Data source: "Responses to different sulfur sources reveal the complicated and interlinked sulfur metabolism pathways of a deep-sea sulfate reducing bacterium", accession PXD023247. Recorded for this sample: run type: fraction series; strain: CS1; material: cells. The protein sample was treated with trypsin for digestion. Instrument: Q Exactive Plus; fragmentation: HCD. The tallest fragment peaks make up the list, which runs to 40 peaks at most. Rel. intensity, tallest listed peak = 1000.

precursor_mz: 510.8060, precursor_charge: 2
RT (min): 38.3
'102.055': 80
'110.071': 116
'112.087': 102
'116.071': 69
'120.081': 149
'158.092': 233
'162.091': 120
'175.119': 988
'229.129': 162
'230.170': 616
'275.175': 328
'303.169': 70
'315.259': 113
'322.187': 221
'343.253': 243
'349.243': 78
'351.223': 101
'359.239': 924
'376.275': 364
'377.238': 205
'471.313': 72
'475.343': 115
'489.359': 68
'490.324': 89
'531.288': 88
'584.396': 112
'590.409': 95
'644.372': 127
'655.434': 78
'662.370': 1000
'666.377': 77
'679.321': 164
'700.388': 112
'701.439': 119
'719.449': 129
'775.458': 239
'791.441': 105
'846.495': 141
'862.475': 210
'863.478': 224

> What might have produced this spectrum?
{"(tmt)-FLGDLAR": "95%"}

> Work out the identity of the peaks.
y1 = 175.12, y3 = 359.24, y5 = 531.29, y6 = 644.37, b1 = 377.24, b2 = 490.32, b4 = 662.37, b5 = 775.46, b6 = 846.50, y1-NH3 = 158.09, y2-NH3 = 229.13, a1 = 349.24, immonium R-NH3 = 112.09, immonium F = 120.08, intact tag = 230.17

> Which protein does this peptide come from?
DUF2336 domain-containing protein (E8L03_01560, A0ABX6NDM9), residues 167 to 173; it is shared, with other genes numbering 1.

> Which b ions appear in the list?
b1, b2, b4, b5 and b6.